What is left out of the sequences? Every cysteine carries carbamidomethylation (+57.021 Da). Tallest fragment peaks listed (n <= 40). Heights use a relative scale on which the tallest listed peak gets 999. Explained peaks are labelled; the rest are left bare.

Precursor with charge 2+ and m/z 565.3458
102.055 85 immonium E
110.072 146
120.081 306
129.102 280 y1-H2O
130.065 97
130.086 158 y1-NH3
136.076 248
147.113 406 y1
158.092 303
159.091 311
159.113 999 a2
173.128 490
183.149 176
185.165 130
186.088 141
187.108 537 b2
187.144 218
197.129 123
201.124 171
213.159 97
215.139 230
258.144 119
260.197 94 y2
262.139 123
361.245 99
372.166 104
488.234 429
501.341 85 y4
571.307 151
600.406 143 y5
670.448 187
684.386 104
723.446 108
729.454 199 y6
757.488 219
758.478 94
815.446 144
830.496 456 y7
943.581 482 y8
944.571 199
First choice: SVLTEVQLIK
Match probability: 0.99
Modified residues: none; Error: +1.4 ppm; Backbone bonds with an ion: 7 of 9; Neutral mass: 1128.677 Da; Residues the ladder does not order: S1-V2, Q7-L8

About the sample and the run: The protease here was trypsin. How were the ions fragmented? By HCD.